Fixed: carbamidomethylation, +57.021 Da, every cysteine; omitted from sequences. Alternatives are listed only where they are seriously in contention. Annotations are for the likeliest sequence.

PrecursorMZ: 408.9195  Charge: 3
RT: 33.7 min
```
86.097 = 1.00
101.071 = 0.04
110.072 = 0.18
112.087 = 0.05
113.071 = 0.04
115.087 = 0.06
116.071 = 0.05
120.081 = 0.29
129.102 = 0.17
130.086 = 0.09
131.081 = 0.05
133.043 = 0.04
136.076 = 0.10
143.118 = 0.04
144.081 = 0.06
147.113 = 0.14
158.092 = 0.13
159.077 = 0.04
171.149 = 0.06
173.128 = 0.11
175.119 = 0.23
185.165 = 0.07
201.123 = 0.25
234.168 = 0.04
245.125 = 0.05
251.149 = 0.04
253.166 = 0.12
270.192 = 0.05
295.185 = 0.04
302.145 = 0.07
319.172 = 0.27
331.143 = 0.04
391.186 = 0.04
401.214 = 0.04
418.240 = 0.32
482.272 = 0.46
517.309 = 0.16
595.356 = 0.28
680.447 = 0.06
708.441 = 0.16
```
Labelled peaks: y1 = 175.119, y3 = 319.172, y4 = 418.240, y5 = 517.309, b2 = 270.192, b4 = 482.272, b5 = 595.356, b6 = 708.441, y1-17 = 158.092, y2-17 = 245.125, y3-17 = 302.145, y4-17 = 401.214, b2-17 = 253.166, a6 = 680.447, L/I immonium = 86.097, R-17 immonium = 112.087
Best match: LRPDLLVVGSR (confident, 99%)
Modifications: none | Molecular formula: C54H97N17O15 | Explained intensity: 63% | Bond coverage: 7 of 10 | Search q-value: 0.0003 | Measured neutral mass: 1223.737 Da | Stretches of unproven order: L1-R2, P3-D4, G9-S10

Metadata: Cleavage enzyme: trypsin. Fragmentation technique: HCD.